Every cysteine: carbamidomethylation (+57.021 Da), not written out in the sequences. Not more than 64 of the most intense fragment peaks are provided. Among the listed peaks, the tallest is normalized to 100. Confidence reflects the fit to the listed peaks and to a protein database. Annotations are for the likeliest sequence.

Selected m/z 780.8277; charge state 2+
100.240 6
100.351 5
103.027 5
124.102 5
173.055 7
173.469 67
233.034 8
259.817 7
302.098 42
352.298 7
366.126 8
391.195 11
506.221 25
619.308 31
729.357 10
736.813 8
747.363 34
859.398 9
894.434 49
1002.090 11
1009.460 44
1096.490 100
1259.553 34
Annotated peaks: b2 at 173.055; b3 at 302.098; y3 at 391.195; y4 at 506.221; y5 at 619.308; y6-18 at 729.357; y6 at 747.363; y7 at 894.434; y8 at 1009.460; y9 at 1096.490; y10 at 1259.553
Sequence: DGEYSDFQLDSER (very strong)
Modifications: none
Formula: C65H93N17O28
Precursor mass error: +2.1 ppm
Bonds covered: 9 of 12
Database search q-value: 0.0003
Observed mass: 1559.641 Da

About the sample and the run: The sample was taken from Schizosaccharomyces japonicus. Recorded for this sample: material: vegetative cells; genotype: Pab2-TurboID fusion; treatment: bait: Pab2-TurboID proximity labeling; extract: streptavidin enrichment of biotinylated proteins. Proteolysis was carried out with trypsin. Precursors were fragmented using HCD; instrument: Orbitrap Fusion.